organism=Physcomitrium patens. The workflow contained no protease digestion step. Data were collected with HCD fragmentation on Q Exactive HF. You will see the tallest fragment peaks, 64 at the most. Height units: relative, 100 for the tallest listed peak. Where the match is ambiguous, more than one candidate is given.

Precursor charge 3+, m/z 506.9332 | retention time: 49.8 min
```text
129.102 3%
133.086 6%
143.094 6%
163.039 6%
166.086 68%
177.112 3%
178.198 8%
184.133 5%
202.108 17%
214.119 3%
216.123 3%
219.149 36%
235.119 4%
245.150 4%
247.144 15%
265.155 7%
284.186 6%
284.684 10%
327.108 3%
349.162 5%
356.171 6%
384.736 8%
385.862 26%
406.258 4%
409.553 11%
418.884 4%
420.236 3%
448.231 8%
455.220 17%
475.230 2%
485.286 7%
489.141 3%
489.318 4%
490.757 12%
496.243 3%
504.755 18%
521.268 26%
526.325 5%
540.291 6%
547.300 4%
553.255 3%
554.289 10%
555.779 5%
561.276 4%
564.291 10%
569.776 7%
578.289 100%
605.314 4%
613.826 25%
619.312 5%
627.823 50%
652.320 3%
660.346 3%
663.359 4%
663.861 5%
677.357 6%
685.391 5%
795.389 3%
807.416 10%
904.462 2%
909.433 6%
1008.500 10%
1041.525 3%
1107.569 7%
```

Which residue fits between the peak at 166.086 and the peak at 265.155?
The residue matching the gap of 99.069 is valine (V), residue mass 99.068.

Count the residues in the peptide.
The peptide has 13 residues.

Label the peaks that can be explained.
y1 +F (166.086) | y2 +V (265.155) | b2 +FV (247.144) | b4 +NN (475.230) | b6 +KG (660.346) | b7 +F (807.416) | b8 +P (904.462) | b9 +H (1041.525) | b9++ (521.268) | b10++ +N (578.289) | b11++ +V (627.823) | b12++ +V (677.357) | b10-NH3++ (569.776) | b11-NH3++ (619.312) | a2 (219.149) | internal VN (214.119) | internal PH (235.119) | internal PHN (349.162) | internal PHNV (448.231) | internal PHNVV (547.300)

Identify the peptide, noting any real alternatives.
FVNNKGFPHNVVF (0.99)

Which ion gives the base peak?
Peak at m/z 578.289, assigned b10++: the first 10 residues (FVNNKGFPHN), charge 2+.

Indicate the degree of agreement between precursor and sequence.
m/z calculated: 506.9333. Resulting error: -0.1 ppm.

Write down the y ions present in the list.
y1 and y2.